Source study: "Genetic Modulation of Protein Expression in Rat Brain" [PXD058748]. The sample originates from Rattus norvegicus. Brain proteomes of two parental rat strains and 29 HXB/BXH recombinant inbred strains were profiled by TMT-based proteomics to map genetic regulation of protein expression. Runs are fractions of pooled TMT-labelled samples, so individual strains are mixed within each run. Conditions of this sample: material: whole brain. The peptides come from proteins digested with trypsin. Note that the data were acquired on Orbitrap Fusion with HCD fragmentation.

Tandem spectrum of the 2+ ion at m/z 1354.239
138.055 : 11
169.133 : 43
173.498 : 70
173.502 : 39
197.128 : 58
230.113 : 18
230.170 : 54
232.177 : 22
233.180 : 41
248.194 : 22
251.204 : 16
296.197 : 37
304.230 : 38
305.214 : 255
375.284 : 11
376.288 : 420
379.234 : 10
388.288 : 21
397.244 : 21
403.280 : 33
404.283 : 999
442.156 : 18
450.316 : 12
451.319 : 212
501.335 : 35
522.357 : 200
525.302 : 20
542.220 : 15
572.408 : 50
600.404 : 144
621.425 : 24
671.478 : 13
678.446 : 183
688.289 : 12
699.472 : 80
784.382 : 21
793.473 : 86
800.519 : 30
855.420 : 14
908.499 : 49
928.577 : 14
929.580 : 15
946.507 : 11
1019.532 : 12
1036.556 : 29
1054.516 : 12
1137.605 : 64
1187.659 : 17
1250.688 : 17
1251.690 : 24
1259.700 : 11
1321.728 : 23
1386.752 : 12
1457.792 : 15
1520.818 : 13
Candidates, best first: {"[TMTpro]-VPVVTQGSDAQALTQDDGVAK[TMTpro]": "99%"}
Monoisotopic mass: 2706.4685 Da
Bond coverage: 17 of 20
Protein: Complement C3 (C3, P01026)
Residues: 387-407
Measured neutral mass: 2706.463 Da
Order taken from the database: G7-D9, A10-Q11
Fragment assignments:
138.055 : 11 unknown
169.133 : 43 internal-PV-CO
173.498 : 70 unknown
173.502 : 39 unknown
197.128 : 58 internal-PV
230.113 : 18 internal-TQ
230.170 : 54 unknown
232.177 : 22 unknown
233.180 : 41 unknown
248.194 : 22 unknown
251.204 : 16 unknown
296.197 : 37 internal-PVV
304.230 : 38 unknown
305.214 : 255 cleaved tag
375.284 : 11 unknown
376.288 : 420 a1
379.234 : 10 unknown
388.288 : 21 unknown
397.244 : 21 internal-PVVT
403.280 : 33 unknown
404.283 : 999 b1
442.156 : 18 unknown
450.316 : 12 unknown
451.319 : 212 y1
501.335 : 35 b2
522.357 : 200 y2
525.302 : 20 internal-PVVTQ
542.220 : 15 unknown
572.408 : 50 a3
600.404 : 144 b3
621.425 : 24 y3
671.478 : 13 a4
678.446 : 183 y4
688.289 : 12 unknown
699.472 : 80 b4
784.382 : 21 unknown
793.473 : 86 y5
800.519 : 30 b5
855.420 : 14 unknown
908.499 : 49 y6
928.577 : 14 b6
929.580 : 15 b6+i
946.507 : 11 unknown
1019.532 : 12 y7-NH3
1036.556 : 29 y7
1054.516 : 12 unknown
1137.605 : 64 y8
1187.659 : 17 b9
1250.688 : 17 y9
1251.690 : 24 y9+i
1259.700 : 11 unknown
1321.728 : 23 y10
1386.752 : 12 b11
1457.792 : 15 b12
1520.818 : 13 y12